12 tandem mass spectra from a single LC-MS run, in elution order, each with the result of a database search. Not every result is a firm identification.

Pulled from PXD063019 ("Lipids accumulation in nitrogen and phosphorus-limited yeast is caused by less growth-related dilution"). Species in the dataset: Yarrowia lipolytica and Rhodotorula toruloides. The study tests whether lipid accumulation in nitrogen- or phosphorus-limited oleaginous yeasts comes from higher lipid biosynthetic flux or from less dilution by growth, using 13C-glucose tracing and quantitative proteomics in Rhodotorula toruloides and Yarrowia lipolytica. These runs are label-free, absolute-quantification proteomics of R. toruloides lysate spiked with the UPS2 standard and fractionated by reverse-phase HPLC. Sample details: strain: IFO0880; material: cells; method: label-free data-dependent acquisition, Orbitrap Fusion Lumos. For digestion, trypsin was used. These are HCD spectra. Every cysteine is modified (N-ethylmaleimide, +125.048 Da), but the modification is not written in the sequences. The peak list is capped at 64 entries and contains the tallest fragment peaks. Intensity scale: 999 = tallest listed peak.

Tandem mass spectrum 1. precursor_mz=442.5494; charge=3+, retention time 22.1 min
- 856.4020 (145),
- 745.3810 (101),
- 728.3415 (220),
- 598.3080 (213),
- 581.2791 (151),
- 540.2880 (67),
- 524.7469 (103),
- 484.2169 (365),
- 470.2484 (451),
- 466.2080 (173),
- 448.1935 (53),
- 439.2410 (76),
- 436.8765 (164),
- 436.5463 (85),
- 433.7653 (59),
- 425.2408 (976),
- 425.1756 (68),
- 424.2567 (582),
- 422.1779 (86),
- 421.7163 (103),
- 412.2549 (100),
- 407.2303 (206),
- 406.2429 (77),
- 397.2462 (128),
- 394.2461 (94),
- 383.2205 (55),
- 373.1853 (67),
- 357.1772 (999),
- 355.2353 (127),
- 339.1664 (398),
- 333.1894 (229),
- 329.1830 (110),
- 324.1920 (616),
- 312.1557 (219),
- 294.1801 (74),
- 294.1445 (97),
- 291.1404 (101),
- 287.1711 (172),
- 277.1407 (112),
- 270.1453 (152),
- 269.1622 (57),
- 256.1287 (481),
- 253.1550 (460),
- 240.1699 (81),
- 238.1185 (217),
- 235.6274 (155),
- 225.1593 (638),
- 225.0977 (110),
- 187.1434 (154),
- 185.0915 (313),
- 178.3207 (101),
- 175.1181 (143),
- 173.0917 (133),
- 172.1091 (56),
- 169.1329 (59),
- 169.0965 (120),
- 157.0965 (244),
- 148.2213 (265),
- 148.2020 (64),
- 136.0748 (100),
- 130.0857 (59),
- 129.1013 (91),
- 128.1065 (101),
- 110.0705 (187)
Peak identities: 175.1181 y1 | 333.1894 y3 | 470.2484 y4 | 235.6274 y4^2 | 598.3080 y5 | 745.3810 y6 | 373.1853 y6^2 | 421.7163 y7^2 | 484.2169 b5 | 581.2791 b6 | 728.3415 b7 | 856.4020 b8 | 291.1404 y5-17^2 | 225.0977 b2-18 | 466.2080 b5-18 | 436.5463 parent-18^3 | 436.8765 parent-17^3 | 339.1664 internal-AT(-h2o)SP | 110.0705 imm. H
Possible identities:
#1 QNAT(-h2o)SPFQHASR (toss-up)
#2 QNATS(-h2o)PFQHASR (long shot)

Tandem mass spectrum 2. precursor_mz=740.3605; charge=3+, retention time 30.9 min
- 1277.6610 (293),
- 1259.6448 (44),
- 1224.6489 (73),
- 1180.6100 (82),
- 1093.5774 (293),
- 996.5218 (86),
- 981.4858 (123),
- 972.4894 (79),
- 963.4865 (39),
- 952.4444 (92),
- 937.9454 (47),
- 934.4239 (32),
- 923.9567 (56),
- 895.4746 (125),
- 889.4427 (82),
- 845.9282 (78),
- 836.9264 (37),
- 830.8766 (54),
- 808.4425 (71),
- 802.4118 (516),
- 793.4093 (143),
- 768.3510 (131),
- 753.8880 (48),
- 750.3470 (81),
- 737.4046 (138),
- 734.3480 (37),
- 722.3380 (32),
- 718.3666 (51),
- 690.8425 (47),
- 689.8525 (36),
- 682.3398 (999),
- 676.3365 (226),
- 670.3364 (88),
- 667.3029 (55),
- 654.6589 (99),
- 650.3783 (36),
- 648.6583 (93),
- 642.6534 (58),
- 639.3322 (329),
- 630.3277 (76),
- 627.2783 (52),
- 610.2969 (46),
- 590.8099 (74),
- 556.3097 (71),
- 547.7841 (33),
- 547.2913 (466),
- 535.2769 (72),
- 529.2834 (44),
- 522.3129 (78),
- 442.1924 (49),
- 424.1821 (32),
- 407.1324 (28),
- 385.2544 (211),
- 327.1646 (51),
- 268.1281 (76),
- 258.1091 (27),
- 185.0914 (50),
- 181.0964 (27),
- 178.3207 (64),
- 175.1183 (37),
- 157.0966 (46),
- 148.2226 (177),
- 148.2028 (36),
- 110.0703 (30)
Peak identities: 175.1183 y1 | 385.2544 y3 | 522.3129 y4 | 650.3783 y5 | 737.4046 y6 | 808.4425 y7 | 895.4746 y8 | 996.5218 y9 | 1093.5774 y10 | 547.2913 y10^2 | 1180.6100 y11 | 590.8099 y11^2 | 1277.6610 y12 | 639.3322 y12^2 | 689.8525 y13^2 | 718.3666 y14^2 | 753.8880 y15^2 | 802.4118 y16^2 | 845.9282 y17^2 | 889.4427 y18^2 | 923.9567 y19^2 | 972.4894 y20^2 | 648.6583 y20^3 | 682.3398 y21^3 | 442.1924 b5 | 1259.6448 y12-18 | 630.3277 y12-18^2 | 793.4093 y16-18^2 | 836.9264 y17-18^2 | 963.4865 y20-18^2 | 258.1091 b3-18 | 424.1821 b5-18 | 157.0966 internal-SP-28 | 185.0914 internal-SP | 268.1281 internal-TPS(-h2o) | 327.1646 internal-PAGT | 110.0703 imm. H
Possible identities:
#1 SSTPS(-h2o)SSPAGTPSPTSASQHPLR (toss-up)
#2 SST(-h2o)PSSSPAGTPSPTSASQHPLR (long shot)
#3 S(-h2o)STPSSSPAGTPSPTSASQHPLR (long shot)
#4 SS(-h2o)TPSSSPAGTPSPTSASQHPLR (long shot)

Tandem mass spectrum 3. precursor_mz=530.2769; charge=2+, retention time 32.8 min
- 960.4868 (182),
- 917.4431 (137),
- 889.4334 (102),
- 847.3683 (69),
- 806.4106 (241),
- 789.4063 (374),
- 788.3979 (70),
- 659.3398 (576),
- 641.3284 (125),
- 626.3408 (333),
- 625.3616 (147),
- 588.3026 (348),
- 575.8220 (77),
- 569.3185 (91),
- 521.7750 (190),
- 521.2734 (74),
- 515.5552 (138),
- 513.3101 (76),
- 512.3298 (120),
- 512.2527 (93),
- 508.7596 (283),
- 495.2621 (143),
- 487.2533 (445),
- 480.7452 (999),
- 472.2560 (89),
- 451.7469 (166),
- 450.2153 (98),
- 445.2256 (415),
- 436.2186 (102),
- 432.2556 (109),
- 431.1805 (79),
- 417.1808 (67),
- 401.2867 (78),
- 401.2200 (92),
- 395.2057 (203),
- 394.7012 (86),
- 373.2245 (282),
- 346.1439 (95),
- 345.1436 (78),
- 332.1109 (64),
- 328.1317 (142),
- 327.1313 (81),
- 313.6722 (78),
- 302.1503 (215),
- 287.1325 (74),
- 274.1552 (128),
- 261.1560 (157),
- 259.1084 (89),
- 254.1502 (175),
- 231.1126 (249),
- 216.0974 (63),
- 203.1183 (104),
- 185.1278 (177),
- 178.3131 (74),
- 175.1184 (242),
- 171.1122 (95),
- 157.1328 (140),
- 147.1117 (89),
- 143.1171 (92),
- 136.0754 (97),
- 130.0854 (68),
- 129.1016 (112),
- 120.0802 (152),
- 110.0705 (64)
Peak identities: 147.1117 y1 | 261.1560 y3 | 487.2533 y5 | 588.3026 y6 | 659.3398 y7 | 806.4106 y8 | 889.4334 y9 | 445.2256 y9^2 | 960.4868 y10 | 480.7452 y10^2 | 171.1122 b2 | 254.1502 b3 | 401.2200 b4 | 472.2560 b5 | 129.1016 y1-18 | 130.0854 y1-17 | 641.3284 y7-18 | 788.3979 y8-18 | 394.7012 y8-18^2 | 436.2186 y9-18^2 | 143.1171 a2 | 373.2245 a4 | 521.2734 parent-18^2 | 203.1183 internal-T(-h2o)F-28 | 231.1126 internal-T(-h2o)F | 302.1503 internal-AT(-h2o)F | 120.0802 imm. F
Possible identities:
#1 VAT(-h2o)FATPEGGK (very likely)

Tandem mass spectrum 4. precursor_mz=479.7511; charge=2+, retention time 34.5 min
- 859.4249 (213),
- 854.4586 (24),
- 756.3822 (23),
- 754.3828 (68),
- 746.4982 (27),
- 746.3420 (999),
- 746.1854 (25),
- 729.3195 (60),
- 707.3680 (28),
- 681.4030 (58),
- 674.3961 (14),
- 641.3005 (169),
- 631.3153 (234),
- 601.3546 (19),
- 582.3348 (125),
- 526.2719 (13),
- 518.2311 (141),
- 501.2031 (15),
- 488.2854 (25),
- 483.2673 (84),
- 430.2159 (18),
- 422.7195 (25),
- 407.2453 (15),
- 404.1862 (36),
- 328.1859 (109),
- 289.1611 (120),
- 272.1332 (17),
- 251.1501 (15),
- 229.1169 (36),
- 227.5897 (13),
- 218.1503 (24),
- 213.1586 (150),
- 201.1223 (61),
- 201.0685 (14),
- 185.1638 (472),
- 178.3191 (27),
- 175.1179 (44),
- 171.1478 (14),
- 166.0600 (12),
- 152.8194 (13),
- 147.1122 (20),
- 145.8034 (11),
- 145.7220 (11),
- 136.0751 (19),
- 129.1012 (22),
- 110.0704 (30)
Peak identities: 175.1179 y1 | 289.1611 y2 | 404.1862 y3 | 518.2311 y4 | 631.3153 y5 | 746.3420 y6 | 859.4249 y7 | 430.2159 y7^2 | 213.1586 b2 | 328.1859 b3 | 272.1332 y2-17 | 501.2031 y4-17 | 729.3195 y6-17 | 185.1638 a2 | 201.1223 internal-LD-28 | 229.1169 internal-LD
Possible identities:
#1 VLDLNDNR (near certain)

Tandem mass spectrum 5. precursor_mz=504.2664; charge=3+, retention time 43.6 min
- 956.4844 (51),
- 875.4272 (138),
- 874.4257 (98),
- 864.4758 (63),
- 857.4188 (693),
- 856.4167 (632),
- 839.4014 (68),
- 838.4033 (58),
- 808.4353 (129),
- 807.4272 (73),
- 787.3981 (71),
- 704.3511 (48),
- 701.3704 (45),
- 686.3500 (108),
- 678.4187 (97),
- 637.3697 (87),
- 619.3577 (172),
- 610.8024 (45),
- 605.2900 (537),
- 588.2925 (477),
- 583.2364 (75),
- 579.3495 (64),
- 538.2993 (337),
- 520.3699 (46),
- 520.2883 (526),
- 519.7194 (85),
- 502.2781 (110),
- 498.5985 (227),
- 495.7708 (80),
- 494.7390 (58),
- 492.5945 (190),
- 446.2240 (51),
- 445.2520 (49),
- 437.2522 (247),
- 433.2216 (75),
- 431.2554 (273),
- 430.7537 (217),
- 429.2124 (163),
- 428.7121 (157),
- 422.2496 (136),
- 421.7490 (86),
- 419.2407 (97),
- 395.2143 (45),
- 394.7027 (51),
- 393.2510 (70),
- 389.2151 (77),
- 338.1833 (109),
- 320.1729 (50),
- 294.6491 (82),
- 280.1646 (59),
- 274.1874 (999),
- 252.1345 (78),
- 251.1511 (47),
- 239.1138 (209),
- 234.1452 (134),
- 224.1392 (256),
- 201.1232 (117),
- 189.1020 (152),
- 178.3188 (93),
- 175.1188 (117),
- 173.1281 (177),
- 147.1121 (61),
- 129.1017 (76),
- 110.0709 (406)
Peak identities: 175.1188 y1 | 274.1874 y2 | 389.2151 y3 | 605.2900 y5 | 704.3511 y6 | 787.3981 y7 | 874.4257 y8 | 239.1138 b2 | 338.1833 b3 | 437.2522 b4 | 538.2993 b5 | 637.3697 b6 | 807.4272 b8 | 686.3500 y6-18 | 856.4167 y8-18 | 428.7121 y8-18^2 | 320.1729 b3-18 | 419.2407 b4-18 | 520.2883 b5-18 | 619.3577 b6-18 | 395.2143 b8-18^2 | 498.5985 parent-17^3 | 173.1281 internal-TV-28 | 201.1232 internal-TV | 110.0709 imm. H | 429.2124 y8-18^2 isotope | 857.4188 y8-18 isotope
Possible identities:
#1 HTVVTVST(-h2o)VTDDVR (likely)
#2 HTVVTVS(-h2o)TVTDDVR (long shot)

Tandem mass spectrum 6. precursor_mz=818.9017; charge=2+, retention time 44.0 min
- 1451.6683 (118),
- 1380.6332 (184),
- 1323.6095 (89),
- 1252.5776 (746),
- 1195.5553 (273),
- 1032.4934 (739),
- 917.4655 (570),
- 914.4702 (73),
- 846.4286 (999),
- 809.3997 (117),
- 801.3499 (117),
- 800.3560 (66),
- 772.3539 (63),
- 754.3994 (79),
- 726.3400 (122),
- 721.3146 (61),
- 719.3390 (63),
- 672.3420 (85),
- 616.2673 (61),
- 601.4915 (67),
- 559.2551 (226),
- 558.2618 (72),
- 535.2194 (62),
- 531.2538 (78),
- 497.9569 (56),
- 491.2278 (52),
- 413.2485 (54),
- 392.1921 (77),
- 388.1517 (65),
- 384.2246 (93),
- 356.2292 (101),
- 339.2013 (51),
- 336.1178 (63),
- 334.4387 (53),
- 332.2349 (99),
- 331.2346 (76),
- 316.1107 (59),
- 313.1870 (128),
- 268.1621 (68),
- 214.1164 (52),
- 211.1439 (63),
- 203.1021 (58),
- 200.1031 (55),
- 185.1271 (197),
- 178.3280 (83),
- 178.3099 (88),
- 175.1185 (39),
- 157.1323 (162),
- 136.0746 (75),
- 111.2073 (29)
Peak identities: 175.1185 y1 | 846.4286 y8 | 917.4655 y9 | 1032.4934 y10 | 1195.5553 y11 | 1252.5776 y12 | 1323.6095 y13 | 1380.6332 y14 | 1451.6683 y15 | 726.3400 y15^2 | 185.1271 b2 | 313.1870 b4 | 384.2246 b5 | 719.3390 b8 | 772.3539 b9-18 | 157.1323 a2 | 356.2292 a5 | 809.3997 parent-18^2 | 200.1031 internal-AGA | 336.1178 internal-GYD | 136.0746 imm. Y
Possible identities:
#1 ALAGAGYDAPSSSELAR as its M+1 isotope (near certain)

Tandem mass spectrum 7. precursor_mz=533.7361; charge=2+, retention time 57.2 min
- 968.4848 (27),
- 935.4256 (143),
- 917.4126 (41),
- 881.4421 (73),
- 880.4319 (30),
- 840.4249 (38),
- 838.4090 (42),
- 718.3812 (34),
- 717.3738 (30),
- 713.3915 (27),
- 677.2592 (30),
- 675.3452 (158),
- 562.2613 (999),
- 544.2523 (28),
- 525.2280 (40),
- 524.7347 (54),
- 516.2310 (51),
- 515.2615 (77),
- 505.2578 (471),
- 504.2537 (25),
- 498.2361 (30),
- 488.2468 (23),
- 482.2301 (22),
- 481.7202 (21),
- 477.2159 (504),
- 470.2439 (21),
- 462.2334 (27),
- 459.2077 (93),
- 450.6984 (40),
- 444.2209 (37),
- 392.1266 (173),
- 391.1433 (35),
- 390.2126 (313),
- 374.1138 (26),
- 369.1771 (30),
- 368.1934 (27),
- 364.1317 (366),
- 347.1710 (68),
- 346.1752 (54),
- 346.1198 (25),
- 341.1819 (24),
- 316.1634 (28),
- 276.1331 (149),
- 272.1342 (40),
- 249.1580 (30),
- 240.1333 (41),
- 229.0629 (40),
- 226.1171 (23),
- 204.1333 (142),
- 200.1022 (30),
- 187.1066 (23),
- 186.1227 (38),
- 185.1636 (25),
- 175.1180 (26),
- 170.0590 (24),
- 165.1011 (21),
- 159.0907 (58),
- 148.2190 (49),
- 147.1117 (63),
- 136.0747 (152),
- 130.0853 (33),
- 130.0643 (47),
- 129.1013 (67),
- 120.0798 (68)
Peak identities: 147.1117 y1 | 204.1333 y2 | 390.2126 y3 | 562.2613 y5 | 675.3452 y6 | 838.4090 y7 | 935.4256 y8 | 229.0629 b2 | 392.1266 b3 | 677.2592 b6 | 129.1013 y1-18 | 130.0853 y1-17 | 186.1227 y2-18 | 187.1066 y2-17 | 544.2523 y5-18 | 917.4126 y8-18 | 459.2077 y8-18^2 | 374.1138 b3-18 | 364.1317 a3 | 524.7347 parent-18^2 | 525.2280 parent-17^2 | 136.0747 imm. Y | 159.0907 imm. W
Possible identities:
#1 MN(-nh3)YLGDWGK (likely)

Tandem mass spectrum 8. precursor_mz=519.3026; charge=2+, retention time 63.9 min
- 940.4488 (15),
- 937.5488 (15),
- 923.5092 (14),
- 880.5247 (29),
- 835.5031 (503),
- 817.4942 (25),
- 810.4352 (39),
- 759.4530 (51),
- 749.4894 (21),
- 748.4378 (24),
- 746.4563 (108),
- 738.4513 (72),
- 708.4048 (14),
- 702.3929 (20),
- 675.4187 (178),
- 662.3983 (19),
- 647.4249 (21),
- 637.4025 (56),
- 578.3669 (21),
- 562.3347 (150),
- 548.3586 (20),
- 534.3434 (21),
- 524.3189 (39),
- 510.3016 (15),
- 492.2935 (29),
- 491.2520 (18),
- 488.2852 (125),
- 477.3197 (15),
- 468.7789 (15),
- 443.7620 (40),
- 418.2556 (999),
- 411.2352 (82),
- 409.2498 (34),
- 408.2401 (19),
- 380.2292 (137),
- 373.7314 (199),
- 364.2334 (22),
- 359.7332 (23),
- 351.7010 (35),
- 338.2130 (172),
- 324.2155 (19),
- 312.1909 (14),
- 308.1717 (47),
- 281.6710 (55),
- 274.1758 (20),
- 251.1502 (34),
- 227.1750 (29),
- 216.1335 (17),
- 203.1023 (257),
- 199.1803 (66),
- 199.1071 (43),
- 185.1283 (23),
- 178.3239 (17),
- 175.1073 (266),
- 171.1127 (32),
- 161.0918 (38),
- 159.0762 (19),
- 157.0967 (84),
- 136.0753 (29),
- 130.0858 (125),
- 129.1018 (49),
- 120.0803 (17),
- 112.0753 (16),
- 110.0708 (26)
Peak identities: 161.0918 y2 | 274.1758 y3 | 411.2352 y4 | 524.3189 y5 | 637.4025 y6 | 738.4513 y7 | 835.5031 y8 | 418.2556 y8^2 | 468.7789 y9^2 | 203.1023 b2 | 817.4942 y8-18 | 409.2498 y8-18^2 | 175.1073 a2 | 510.3016 parent-18^2 | 171.1127 internal-TP-28 | 185.1283 internal-LA | 199.1071 internal-TP | 199.1803 internal-LL-28 | 227.1750 internal-LL | 251.1502 internal-LH | 312.1909 internal-PTL | 364.2334 internal-LLH | 477.3197 internal-LLHL | 562.3347 internal-PTLLH | 675.4187 internal-PTLLHL | 110.0708 imm. H
Possible identities:
#1 TTPTLLHLAA (near certain)

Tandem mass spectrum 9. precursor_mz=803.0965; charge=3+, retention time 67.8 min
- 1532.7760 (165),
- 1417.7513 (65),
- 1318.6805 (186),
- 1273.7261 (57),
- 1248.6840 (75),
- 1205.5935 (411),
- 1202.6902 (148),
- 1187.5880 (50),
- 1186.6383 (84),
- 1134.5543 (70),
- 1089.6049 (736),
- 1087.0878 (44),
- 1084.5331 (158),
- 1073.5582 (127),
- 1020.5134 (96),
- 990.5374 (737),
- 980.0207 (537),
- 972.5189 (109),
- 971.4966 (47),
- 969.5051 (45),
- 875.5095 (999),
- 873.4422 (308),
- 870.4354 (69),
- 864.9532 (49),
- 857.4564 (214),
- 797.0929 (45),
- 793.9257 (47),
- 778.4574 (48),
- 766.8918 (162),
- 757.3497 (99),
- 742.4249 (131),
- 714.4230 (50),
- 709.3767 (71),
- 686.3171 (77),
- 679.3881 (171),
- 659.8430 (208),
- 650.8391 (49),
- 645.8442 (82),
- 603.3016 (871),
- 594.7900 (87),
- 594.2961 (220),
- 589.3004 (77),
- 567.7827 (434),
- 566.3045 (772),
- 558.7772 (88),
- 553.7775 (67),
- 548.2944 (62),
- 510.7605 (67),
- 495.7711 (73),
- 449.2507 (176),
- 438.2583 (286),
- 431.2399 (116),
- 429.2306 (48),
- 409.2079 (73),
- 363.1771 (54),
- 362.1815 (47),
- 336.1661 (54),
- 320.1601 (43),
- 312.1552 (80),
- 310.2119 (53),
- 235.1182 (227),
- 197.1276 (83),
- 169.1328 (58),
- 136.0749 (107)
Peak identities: 566.3045 y6 | 679.3881 y7 | 778.4574 y8 | 875.5095 y9 | 438.2583 y9^2 | 990.5374 y10 | 495.7711 y10^2 | 1089.6049 y11 | 1202.6902 y12 | 1273.7261 y13 | 980.0207 y19^2 | 1087.0878 y21^2 | 235.1182 b2 | 336.1661 b3 | 449.2507 b4 | 742.4249 b7 | 857.4564 b8 | 429.2306 b8^2 | 1020.5134 b9 | 510.7605 b9^2 | 1134.5543 b10 | 567.7827 b10^2 | 1205.5935 b11 | 603.3016 b11^2 | 1318.6805 b12 | 659.8430 b12^2 | 1417.7513 b13 | 709.3767 b13^2 | 1532.7760 b14 | 766.8918 b14^2 | 864.9532 b16^2 | 972.5189 y10-18 | 431.2399 b4-18 | 558.7772 b10-18^2 | 1187.5880 b11-18 | 594.2961 b11-18^2 | 594.7900 b11-17^2 | 650.8391 b12-18^2 | 797.0929 parent-18^3 | 169.1328 internal-PV-28 | 197.1276 internal-PV | 310.2119 internal-PVI | 312.1552 internal-PVD | 363.1771 internal-PAGH | 409.2079 internal-PPVD | 686.3171 internal-PPVDYN | 136.0749 imm. Y
Possible identities:
#1 PHTLPPVDYNAIVDPVIPAGHGK (near certain)

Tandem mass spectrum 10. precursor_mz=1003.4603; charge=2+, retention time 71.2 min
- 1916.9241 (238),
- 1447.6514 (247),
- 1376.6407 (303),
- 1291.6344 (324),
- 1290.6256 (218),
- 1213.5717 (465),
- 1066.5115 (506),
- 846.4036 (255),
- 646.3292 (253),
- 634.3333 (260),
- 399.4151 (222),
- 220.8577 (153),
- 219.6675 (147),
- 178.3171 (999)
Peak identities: 634.3333 y6 | 846.4036 y8 | 1066.5115 y10 | 1213.5717 y11 | 1376.6407 y12 | 1447.6514 y13
Possible identities:
#1 VGMAEAAYFGYPDGTVMAR (very likely)

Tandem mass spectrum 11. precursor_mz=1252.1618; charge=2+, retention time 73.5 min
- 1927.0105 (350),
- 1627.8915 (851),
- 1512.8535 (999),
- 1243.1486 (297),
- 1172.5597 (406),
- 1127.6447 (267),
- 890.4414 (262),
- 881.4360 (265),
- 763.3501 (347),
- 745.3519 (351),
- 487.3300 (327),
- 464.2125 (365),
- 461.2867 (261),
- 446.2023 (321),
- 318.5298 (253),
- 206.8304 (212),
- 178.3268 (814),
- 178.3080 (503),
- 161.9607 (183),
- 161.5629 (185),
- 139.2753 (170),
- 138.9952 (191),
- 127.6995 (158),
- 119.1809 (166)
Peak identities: 487.3300 y4 | 1127.6447 y10 | 1512.8535 y14 | 1627.8915 y15 | 1927.0105 y18 | 464.2125 b5 | 763.3501 b8 | 446.2023 b5-18 | 745.3519 b8-18 | 1243.1486 parent-18^2
Possible identities:
#1 SYAAAIDALN(deam)GLQSNAQVIDAIRK (very likely)

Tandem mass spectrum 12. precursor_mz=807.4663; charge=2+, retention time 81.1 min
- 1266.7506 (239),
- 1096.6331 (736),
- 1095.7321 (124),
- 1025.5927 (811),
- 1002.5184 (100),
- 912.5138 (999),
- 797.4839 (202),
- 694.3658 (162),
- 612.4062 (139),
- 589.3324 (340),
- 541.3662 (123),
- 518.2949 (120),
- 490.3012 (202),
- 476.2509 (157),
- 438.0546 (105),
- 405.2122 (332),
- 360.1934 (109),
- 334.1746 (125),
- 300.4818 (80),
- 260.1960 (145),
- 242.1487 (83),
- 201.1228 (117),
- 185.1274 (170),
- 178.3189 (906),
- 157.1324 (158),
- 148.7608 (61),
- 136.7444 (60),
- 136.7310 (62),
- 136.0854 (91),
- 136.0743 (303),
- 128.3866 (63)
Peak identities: 260.1960 y2 | 541.3662 y5 | 612.4062 y6 | 797.4839 y8 | 912.5138 y9 | 1025.5927 y10 | 1096.6331 y11 | 1266.7506 y13 | 185.1274 b2 | 405.2122 b4 | 518.2949 b5 | 589.3324 b6 | 1002.5184 b10 | 157.1324 a2 | 490.3012 a5 | 242.1487 internal-GLA | 334.1746 internal-LYG | 136.0743 imm. Y
Possible identities:
#1 ALYGLALN(deam)GQAPAILK (near certain)